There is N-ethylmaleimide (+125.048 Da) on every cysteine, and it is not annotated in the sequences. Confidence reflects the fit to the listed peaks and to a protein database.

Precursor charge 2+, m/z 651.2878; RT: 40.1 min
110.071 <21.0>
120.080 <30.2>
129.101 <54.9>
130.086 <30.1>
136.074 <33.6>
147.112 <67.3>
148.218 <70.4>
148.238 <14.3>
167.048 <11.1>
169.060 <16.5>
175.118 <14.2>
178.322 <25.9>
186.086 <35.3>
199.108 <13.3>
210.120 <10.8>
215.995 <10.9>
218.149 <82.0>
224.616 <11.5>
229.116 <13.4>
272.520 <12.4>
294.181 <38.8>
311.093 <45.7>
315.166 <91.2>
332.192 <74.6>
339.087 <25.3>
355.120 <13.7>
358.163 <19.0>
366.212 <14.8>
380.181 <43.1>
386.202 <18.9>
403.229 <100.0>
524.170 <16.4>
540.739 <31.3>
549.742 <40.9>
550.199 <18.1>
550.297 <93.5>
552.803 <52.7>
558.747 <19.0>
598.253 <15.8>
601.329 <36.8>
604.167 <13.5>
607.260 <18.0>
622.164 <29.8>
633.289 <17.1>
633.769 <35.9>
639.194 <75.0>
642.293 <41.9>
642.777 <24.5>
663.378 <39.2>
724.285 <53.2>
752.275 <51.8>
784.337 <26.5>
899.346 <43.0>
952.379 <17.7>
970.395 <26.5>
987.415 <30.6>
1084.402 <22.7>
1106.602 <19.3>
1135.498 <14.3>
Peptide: ANEGQDLFANAK with an aluminium ion in place of three protons (+23.958 Da) (unlocalised) (0.90)
Neutral mass: 1300.561 Da
Peak assignments:
110.071 <21.0> "unassigned"
120.080 <30.2> "immonium F"
129.101 <54.9> "y1-H2O"
130.086 <30.1> "y1-NH3"
136.074 <33.6> "unassigned"
147.112 <67.3> "y1"
148.218 <70.4> "unassigned"
148.238 <14.3> "unassigned"
167.048 <11.1> "unassigned"
169.060 <16.5> "b2-NH3"
175.118 <14.2> "unassigned"
178.322 <25.9> "unassigned"
186.086 <35.3> "b2"
199.108 <13.3> "unassigned"
210.120 <10.8> "unassigned"
215.995 <10.9> "unassigned"
218.149 <82.0> "y2"
224.616 <11.5> "unassigned"
229.116 <13.4> "internal DL"
272.520 <12.4> "unassigned"
294.181 <38.8> "unassigned"
311.093 <45.7> "a3"
315.166 <91.2> "y3-NH3"
332.192 <74.6> "y3"
339.087 <25.3> "b3"
355.120 <13.7> "unassigned"
358.163 <19.0> "unassigned"
366.212 <14.8> "unassigned"
380.181 <43.1> "unassigned"
386.202 <18.9> "y4-NH3"
403.229 <100.0> "y4"
524.170 <16.4> "b5"
540.739 <31.3> "unassigned"
549.742 <40.9> "y10-H2O^2"
550.199 <18.1> "unassigned"
550.297 <93.5> "y5"
552.803 <52.7> "unassigned"
558.747 <19.0> "y10^2"
598.253 <15.8> "unassigned"
601.329 <36.8> "unassigned"
604.167 <13.5> "unassigned"
607.260 <18.0> "y11-NH3^2"
622.164 <29.8> "b6-NH3"
633.289 <17.1> "unassigned"
633.769 <35.9> "unassigned"
639.194 <75.0> "b6"
642.293 <41.9> "unassigned"
642.777 <24.5> "parent-NH3^2"
663.378 <39.2> "y6"
724.285 <53.2> "a7"
752.275 <51.8> "b7"
784.337 <26.5> "unassigned"
899.346 <43.0> "b8"
952.379 <17.7> "b9-H2O"
970.395 <26.5> "b9"
987.415 <30.6> "unassigned"
1084.402 <22.7> "unassigned"
1106.602 <19.3> "unassigned"
1135.498 <14.3> "unassigned"

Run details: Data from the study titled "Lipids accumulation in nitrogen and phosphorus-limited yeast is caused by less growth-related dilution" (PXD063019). Species in the dataset: Yarrowia lipolytica and Rhodotorula toruloides. The sample: strain: IFO0880; material: cells; method: label-free data-dependent acquisition, Orbitrap Fusion Lumos. Proteins were cut into peptides with trypsin. The data were collected using HCD fragmentation.